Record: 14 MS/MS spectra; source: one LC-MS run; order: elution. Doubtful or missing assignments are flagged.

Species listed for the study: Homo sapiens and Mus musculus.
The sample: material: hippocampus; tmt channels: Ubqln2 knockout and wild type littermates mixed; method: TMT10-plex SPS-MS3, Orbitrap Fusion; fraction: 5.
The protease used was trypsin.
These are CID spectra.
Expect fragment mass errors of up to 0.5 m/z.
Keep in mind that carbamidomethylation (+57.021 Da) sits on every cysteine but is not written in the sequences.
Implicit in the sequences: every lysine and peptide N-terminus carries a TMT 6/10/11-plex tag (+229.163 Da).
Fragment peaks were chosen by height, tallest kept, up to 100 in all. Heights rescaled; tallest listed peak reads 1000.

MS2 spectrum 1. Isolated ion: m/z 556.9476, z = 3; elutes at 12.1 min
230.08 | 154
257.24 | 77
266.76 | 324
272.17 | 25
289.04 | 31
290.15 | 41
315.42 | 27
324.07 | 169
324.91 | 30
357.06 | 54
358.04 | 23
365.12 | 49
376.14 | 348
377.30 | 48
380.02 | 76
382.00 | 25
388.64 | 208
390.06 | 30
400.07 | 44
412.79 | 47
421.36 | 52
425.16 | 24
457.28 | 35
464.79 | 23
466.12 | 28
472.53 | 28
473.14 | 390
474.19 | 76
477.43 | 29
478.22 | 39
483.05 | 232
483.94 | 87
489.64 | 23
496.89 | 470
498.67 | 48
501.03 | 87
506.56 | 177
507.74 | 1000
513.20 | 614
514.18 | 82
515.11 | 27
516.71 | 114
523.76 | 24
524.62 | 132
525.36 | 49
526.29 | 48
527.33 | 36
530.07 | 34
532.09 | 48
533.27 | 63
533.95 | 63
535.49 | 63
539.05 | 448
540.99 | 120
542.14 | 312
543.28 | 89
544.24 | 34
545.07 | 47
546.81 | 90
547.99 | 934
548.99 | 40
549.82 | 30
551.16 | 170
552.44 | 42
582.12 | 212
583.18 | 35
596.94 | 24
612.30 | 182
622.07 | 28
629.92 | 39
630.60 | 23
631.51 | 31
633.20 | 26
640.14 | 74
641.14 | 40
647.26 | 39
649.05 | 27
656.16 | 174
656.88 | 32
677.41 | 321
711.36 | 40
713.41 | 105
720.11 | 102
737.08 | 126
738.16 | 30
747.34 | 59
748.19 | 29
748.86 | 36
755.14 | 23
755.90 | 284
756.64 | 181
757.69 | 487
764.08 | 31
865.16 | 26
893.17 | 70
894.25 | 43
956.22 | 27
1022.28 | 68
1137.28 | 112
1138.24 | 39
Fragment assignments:
- 376.14: y1
- 266.76: y2^2+
- 324.07: y3^2+
- 388.64: y4^2+
- 496.89: y6^2+
- 390.06: b1
- 547.99: b3
- 677.41: b4
- 893.17: b6
- 1022.28: b7
- 1137.28: b8
- 551.16: precursor-18^3+
- 377.30: y1 isotope
- 548.99: b3 isotope
- 894.25: b6 isotope
- 1138.24: b8 isotope
What it could be:
1. CSAESEEDRK 95%
PTMs: only the fixed ones | Elemental formula: C61[13C]8H115N17[15N]2O26S | Precursor error: +1.2 ppm | Share of listed intensity explained: 29% | Species: Mus musculus | Observed mass: 1667.821 Da | Stretches of unproven order: S2-A3, S5-E6

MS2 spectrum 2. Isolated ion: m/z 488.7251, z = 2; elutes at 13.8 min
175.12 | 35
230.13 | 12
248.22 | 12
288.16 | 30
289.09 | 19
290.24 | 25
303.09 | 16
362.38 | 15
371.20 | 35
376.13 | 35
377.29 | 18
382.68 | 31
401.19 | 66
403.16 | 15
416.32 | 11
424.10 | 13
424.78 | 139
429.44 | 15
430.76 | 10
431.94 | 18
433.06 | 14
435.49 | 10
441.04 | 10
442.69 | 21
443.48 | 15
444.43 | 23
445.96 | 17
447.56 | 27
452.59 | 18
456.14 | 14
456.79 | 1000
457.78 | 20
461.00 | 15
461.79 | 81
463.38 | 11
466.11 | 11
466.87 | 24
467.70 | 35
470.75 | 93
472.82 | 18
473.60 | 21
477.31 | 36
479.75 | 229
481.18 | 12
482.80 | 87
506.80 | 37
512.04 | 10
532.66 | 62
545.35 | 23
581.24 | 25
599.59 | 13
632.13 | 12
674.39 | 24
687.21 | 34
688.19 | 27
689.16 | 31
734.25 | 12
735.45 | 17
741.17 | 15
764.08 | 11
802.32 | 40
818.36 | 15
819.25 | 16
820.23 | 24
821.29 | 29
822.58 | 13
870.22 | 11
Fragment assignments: none
What it could be: none found
Observed mass: 975.436 Da

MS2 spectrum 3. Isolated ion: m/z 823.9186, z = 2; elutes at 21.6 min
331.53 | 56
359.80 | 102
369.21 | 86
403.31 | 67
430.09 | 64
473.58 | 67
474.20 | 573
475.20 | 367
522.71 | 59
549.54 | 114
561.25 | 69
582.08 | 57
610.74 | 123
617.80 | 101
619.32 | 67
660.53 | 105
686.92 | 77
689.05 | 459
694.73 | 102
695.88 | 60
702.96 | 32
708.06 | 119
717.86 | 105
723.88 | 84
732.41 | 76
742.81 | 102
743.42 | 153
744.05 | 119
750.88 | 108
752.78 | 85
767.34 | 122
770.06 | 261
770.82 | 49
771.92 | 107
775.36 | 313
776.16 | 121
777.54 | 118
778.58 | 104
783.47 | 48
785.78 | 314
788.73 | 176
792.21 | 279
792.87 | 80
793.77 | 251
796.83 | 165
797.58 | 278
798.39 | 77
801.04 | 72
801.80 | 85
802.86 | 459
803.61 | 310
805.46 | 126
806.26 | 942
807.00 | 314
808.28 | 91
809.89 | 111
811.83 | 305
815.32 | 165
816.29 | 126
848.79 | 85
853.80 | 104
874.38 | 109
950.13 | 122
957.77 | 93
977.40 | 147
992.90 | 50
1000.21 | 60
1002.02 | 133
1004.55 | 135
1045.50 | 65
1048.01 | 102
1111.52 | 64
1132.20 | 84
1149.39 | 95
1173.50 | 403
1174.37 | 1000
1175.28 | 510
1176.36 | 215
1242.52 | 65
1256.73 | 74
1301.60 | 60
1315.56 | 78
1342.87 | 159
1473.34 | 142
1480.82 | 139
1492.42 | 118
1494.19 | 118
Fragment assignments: none
What it could be: unknown
Observed mass: 1645.823 Da

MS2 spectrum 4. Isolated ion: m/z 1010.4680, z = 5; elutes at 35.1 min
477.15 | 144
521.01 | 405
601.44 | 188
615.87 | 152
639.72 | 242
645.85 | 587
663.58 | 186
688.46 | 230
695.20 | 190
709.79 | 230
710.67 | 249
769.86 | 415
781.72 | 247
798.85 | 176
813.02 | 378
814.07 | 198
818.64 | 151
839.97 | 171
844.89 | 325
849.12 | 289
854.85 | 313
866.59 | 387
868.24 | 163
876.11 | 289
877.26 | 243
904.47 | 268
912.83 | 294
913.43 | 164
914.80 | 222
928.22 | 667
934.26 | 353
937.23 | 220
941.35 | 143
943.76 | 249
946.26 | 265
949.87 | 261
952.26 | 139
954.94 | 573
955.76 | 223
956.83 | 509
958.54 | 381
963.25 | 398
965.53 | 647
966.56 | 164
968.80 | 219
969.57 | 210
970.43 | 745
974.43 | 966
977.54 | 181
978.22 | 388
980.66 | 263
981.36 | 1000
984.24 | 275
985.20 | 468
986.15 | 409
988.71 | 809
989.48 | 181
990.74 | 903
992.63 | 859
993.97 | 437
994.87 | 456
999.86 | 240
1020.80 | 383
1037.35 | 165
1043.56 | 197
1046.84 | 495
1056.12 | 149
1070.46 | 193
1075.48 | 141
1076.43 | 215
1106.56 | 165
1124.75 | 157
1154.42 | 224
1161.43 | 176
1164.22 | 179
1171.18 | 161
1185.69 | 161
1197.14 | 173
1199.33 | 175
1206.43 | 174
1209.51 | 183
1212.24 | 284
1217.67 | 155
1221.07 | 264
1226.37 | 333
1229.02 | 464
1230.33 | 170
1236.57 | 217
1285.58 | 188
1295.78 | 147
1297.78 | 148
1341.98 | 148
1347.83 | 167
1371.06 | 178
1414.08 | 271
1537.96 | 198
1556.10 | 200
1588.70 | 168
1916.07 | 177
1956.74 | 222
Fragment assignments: none
What it could be: no peptide assigned
Observed mass: 5047.304 Da

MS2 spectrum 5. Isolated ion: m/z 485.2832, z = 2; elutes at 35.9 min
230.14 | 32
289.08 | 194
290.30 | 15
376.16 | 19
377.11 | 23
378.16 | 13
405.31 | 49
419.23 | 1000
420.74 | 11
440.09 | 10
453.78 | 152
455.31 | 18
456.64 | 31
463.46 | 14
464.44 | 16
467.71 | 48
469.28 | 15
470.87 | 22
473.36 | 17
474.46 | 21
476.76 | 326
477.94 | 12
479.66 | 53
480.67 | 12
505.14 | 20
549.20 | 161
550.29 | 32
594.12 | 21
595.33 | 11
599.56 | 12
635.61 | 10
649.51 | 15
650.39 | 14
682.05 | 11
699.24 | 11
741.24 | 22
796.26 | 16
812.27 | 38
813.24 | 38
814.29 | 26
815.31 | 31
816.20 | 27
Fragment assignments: none
What it could be: no peptide assigned
Observed mass: 968.552 Da

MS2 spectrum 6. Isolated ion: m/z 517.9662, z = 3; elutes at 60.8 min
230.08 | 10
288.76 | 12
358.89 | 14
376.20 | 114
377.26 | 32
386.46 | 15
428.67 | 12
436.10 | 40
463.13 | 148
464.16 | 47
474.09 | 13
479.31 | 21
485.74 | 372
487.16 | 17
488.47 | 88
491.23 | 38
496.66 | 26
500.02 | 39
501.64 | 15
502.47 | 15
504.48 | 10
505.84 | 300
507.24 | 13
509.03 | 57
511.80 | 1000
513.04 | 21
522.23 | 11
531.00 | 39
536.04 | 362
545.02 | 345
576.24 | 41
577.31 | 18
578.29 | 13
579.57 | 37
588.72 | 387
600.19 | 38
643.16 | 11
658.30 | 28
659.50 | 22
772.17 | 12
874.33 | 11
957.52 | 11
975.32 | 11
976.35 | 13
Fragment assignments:
- 376.20: y1
- 463.13: y2
- 576.24: y3
- 488.47: b8^2+
- 545.02: b9^2+
- 588.72: b10^2+
- 479.31: b8-18^2+
- 536.04: b9-18^2+
- 377.26: y1 isotope
- 464.16: y2 isotope
- 577.31: y3 isotope
What it could be:
1. NEGLSSGTLSK via the M+1 peak 55%
2. M(ox)LSNSPTISK 20%
Different peptides fit this precursor.
Observed mass: 1550.877 Da (M+1 peak)

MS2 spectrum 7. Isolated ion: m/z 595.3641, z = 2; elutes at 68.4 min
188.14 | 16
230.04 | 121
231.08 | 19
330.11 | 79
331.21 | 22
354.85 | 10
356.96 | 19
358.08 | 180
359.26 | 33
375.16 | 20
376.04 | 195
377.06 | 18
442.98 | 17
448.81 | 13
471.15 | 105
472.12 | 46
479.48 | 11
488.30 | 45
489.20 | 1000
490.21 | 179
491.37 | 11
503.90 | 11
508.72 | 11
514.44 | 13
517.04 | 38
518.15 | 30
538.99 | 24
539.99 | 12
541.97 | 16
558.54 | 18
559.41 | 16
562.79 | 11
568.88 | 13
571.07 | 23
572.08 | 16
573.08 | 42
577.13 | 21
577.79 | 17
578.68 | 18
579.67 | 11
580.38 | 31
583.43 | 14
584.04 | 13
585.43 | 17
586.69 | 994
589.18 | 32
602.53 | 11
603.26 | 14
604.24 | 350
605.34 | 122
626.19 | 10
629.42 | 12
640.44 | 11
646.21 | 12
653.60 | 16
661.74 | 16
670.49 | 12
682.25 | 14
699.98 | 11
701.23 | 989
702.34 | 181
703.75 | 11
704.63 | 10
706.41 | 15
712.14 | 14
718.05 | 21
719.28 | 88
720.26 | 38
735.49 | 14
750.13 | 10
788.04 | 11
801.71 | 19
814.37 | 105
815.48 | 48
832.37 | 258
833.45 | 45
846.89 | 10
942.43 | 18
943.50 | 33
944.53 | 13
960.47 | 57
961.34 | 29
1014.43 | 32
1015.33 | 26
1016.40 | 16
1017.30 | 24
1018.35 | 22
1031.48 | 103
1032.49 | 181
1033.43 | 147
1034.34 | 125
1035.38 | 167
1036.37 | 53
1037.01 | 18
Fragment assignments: none
What it could be: unassigned
Observed mass: 1188.714 Da

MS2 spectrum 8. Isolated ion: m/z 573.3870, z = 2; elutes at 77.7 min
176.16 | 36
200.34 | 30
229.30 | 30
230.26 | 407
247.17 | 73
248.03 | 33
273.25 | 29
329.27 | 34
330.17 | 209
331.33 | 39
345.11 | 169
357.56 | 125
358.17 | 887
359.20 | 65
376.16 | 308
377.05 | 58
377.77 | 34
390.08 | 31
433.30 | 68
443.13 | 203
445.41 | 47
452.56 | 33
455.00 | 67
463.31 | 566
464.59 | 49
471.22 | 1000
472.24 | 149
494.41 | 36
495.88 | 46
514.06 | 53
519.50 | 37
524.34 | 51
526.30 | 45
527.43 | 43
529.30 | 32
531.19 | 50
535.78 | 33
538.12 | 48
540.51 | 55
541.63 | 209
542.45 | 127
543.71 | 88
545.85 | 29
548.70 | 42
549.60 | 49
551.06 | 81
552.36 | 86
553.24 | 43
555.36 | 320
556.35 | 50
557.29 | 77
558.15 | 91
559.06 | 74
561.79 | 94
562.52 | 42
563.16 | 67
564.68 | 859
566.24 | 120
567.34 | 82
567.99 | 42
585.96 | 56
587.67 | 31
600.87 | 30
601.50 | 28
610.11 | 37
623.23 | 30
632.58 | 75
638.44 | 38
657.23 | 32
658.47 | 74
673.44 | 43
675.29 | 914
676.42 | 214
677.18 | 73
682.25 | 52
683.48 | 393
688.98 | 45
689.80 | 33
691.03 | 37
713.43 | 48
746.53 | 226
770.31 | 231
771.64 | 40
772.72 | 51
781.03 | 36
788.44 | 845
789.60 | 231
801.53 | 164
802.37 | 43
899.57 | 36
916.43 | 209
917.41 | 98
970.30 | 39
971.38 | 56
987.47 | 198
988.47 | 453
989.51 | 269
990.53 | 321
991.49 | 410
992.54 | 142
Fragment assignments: none
What it could be: none found
Observed mass: 1144.759 Da

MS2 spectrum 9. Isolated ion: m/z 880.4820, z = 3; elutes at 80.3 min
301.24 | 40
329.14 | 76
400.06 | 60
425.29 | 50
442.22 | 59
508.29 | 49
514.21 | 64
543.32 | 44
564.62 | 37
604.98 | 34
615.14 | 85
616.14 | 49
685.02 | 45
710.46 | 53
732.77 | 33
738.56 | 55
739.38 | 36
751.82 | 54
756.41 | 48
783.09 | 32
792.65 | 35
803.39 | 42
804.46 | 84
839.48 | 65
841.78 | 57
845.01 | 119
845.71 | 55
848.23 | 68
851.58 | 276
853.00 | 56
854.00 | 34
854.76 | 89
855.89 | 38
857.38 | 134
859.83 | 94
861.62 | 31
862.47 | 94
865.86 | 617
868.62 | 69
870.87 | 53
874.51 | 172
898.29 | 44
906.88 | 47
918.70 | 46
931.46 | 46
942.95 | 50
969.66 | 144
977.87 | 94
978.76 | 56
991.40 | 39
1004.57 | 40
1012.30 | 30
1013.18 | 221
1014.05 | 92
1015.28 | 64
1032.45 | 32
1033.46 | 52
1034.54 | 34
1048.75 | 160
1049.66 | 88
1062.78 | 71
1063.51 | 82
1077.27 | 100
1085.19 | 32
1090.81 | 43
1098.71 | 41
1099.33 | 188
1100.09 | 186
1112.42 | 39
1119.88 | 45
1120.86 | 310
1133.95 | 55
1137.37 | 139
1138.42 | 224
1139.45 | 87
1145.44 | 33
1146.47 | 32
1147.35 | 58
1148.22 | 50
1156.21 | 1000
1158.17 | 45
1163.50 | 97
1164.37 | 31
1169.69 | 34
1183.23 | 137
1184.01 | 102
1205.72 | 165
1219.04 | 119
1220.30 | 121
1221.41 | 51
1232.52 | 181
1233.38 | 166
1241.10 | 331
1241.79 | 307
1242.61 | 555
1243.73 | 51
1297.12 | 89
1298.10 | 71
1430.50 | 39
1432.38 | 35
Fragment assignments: none
What it could be: none found
Observed mass: 2638.424 Da

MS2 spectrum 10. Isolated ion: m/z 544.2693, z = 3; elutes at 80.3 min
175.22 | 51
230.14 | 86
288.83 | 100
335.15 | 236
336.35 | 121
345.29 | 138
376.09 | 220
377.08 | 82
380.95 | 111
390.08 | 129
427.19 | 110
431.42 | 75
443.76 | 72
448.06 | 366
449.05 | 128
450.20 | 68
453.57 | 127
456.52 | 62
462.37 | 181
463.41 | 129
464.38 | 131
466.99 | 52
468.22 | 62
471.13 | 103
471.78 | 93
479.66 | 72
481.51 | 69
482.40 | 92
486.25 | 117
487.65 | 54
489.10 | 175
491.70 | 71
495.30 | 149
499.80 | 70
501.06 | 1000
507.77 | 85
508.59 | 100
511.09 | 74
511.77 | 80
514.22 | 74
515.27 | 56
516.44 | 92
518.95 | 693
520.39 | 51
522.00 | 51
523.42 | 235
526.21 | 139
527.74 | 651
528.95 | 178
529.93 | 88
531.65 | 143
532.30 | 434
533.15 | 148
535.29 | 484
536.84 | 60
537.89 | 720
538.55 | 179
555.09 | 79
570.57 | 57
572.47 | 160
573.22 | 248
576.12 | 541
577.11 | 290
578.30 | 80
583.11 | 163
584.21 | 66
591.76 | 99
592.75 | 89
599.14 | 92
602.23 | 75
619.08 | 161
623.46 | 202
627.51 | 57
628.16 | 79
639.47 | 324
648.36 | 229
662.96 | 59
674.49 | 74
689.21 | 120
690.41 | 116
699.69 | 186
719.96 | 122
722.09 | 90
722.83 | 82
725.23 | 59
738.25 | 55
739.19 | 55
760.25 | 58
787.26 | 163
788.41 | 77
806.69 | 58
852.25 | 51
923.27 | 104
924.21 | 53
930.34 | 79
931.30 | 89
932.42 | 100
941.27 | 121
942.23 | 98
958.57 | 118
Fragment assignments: none
What it could be: no confident match
Observed mass: 1629.786 Da

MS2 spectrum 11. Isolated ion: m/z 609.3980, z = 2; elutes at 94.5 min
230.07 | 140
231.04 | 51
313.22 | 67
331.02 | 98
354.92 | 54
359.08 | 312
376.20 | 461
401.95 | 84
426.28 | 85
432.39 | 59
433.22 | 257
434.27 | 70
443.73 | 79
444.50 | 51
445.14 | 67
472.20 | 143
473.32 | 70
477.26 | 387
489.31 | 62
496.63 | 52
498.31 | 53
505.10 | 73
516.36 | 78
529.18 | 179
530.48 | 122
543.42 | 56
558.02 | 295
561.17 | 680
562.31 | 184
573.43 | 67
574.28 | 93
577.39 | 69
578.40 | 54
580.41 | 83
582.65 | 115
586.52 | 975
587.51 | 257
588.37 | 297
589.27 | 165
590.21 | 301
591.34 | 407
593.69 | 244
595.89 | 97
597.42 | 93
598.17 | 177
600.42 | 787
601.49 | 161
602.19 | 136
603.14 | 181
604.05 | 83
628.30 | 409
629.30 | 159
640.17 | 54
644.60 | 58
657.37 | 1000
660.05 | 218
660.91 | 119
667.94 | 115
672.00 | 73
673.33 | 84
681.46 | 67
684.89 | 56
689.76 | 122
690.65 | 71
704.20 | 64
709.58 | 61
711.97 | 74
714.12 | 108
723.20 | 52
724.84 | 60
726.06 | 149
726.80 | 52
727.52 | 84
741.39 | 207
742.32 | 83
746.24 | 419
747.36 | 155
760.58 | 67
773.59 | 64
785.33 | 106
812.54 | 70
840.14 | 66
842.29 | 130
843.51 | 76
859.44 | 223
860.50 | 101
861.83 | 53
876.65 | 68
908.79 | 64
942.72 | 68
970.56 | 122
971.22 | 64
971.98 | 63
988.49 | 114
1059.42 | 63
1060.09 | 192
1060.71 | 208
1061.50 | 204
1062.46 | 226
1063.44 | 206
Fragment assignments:
- 376.20: y1
- 477.26: y2
- 590.21: y3
- 746.24: y5
- 472.20: b2
- 529.18: b3
- 628.30: b4
- 741.39: b5
- 600.42: precursor-18^2+
- 629.30: b4 isotope
- 742.32: b5 isotope
- 747.36: y5 isotope
What it could be:
1. LEGVITK 45%
Observed mass: 1216.781 Da

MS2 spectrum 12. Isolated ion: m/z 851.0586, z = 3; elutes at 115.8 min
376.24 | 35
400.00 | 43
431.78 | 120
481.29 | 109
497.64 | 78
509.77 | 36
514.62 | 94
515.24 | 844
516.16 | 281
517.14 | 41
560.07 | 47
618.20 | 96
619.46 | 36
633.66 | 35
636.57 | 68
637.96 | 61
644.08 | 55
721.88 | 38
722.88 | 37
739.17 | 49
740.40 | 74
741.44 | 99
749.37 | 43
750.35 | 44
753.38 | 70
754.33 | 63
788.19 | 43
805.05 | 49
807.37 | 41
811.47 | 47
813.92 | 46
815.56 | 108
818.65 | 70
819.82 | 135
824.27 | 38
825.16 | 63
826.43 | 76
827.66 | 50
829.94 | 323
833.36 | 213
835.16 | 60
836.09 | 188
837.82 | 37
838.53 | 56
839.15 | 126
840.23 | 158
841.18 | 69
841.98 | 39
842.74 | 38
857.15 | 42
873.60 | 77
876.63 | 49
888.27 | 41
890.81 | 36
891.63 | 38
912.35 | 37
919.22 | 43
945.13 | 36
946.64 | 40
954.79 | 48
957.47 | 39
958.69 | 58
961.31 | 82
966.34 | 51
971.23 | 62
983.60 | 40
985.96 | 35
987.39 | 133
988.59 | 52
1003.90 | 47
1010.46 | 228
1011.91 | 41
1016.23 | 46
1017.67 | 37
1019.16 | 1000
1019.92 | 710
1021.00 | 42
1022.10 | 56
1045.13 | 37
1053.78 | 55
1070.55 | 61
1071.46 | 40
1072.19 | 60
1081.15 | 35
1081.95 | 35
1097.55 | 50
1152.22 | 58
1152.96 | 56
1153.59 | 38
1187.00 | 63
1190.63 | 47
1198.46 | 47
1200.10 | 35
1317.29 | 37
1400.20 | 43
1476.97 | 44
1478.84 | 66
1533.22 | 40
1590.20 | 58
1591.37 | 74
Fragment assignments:
- 753.38: y6
- 824.27: y7
- 1019.16: y17^2+
- 515.24: b3
- 749.37: b5
- 431.78: b6^2+
- 481.29: b7^2+
- 618.20: b9^2+
- 957.47: b15^2+
- 961.31: y16-18^2+ or b7
- 516.16: b3 isotope
What it could be:
1. IGDPHLVICMDCSADTM(ox)TNR 98%
PTMs: oxidation on M17 | Elemental formula: C100[13C]4H172N29[15N]O36S4 | Precursor error: +0.1 ppm | Share of listed intensity explained: 30% | Species: Mus musculus | Observed mass: 2550.154 Da | Stretches of unproven order: I1-D3, P4-H5, I8-C9, M10-S13, T16-R20

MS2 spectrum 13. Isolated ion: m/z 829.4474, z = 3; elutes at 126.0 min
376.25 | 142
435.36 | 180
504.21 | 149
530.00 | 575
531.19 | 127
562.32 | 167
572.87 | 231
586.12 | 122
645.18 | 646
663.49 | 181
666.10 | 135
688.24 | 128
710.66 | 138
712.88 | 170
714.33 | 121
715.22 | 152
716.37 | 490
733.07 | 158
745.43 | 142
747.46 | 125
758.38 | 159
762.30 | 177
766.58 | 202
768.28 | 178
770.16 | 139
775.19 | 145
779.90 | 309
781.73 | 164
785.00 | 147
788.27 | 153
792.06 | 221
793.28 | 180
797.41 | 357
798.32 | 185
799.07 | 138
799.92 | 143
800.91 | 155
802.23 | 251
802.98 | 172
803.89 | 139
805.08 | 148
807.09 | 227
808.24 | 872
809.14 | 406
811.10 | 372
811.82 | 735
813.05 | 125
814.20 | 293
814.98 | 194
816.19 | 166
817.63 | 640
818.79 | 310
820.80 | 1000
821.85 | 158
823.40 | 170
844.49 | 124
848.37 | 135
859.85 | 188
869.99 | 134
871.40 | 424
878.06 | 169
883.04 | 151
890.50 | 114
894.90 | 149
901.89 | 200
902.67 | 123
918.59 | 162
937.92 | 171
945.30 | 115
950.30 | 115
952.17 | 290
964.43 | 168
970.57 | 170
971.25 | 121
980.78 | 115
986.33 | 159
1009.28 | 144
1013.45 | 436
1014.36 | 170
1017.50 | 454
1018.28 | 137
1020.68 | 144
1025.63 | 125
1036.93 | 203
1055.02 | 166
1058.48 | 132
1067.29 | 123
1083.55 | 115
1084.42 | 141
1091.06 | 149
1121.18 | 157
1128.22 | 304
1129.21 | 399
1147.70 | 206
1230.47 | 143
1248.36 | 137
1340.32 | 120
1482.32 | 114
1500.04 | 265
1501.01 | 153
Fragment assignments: none
What it could be: no confident match
Observed mass: 2485.320 Da

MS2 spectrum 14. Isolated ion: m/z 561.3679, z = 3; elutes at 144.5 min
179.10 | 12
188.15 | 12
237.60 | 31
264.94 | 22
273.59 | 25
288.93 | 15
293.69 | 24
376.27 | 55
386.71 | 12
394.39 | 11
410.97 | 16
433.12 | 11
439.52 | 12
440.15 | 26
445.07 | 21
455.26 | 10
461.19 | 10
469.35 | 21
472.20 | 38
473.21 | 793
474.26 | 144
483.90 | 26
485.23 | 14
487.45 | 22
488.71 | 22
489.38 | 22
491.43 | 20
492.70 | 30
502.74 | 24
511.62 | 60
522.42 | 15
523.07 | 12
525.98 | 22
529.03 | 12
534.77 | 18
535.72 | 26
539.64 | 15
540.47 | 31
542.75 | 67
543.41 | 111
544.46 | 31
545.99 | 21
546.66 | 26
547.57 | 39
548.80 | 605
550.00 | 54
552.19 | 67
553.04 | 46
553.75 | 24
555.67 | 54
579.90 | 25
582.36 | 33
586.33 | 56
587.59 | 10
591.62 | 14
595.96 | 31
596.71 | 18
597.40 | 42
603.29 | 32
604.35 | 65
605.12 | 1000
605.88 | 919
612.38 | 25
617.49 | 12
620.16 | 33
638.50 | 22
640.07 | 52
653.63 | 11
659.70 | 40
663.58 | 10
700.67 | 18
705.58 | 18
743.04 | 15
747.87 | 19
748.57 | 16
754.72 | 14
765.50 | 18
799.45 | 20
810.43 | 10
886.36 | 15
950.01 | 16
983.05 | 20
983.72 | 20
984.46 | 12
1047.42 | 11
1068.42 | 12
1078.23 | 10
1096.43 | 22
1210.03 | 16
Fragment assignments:
- 376.27: y1
- 473.21: y2
- 586.33: y3
- 293.69: y3^2+
- 535.72: y7^2+
- 612.38: b4
- 548.80: b8^2+
- 605.12: b9^2+
- 474.26: y2 isotope
What it could be:
1. GIVLLEELLPK 30%
Observed mass: 1681.082 Da